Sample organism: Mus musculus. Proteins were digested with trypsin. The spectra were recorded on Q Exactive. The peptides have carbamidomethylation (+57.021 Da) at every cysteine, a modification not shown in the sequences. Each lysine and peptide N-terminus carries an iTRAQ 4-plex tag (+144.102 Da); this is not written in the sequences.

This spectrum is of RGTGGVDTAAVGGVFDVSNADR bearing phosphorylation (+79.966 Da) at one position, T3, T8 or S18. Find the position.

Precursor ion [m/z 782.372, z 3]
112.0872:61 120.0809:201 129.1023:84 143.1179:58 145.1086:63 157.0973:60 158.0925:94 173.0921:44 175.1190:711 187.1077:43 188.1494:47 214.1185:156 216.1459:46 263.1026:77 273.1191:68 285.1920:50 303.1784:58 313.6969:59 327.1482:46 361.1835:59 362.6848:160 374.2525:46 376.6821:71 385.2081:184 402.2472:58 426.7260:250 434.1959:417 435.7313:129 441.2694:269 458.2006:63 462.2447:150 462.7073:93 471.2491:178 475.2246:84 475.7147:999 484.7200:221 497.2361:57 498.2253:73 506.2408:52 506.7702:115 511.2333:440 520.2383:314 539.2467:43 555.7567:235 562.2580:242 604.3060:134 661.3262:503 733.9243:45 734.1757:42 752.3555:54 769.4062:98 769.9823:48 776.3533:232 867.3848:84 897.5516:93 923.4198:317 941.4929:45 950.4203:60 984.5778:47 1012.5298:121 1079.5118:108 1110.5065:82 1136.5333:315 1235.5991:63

T3 carries the modification: RGT(ph)GGVDTAAVGGVFDVSNADR. Agreement with b(6)++ at 376.6821, b(7)++ at 434.1959 and b(7) at 867.3848 is found for T3 but not for T8. Evidence: b(7)++ at 434.1959, y(6) at 661.3262 and y(8) at 923.4198. Fits T3. Does not fit S18.

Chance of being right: 0.99
Ions assigned: {"112.0872": "imm. R-NH3", "120.0809": "imm. F", "129.1023": "internal GV-CO", "145.1086": "intact tag", "157.0973": "internal GV", "158.0925": "y(1)-NH3", "173.0921": "internal TA", "175.1190": "y(1)", "187.1077": "internal VS", "214.1185": "internal GGV", "263.1026": "internal FD", "273.1191": "y(2)-NH3", "327.1482": "b(5)++", "361.1835": "y(3)", "376.6821": "b(6)++", "385.2081": "b(7)-H3PO4++", "434.1959": "b(7)++", "435.7313": "b(8)-H3PO4++", "441.2694": "b(3)-H3PO4", "458.2006": "y(4)-NH3", "471.2491": "b(9)-H3PO4++", "475.2246": "y(4)", "475.7147": "b(8)-H2O++", "484.7200": "b(8)++", "506.7702": "b(10)-H3PO4++", "511.2333": "b(9)-H2O++", "520.2383": "b(9)++", "539.2467": "b(3)", "555.7567": "b(10)++", "562.2580": "y(5)", "661.3262": "y(6)", "752.3555": "b(6)", "769.4062": "b(7)-H3PO4", "776.3533": "y(7)", "867.3848": "b(7)", "923.4198": "y(8)", "941.4929": "b(9)-H3PO4", "950.4203": "b(8)-H2O", "1012.5298": "b(10)-H3PO4", "1079.5118": "y(10)", "1110.5065": "b(10)", "1136.5333": "y(11)", "1235.5991": "y(12)"}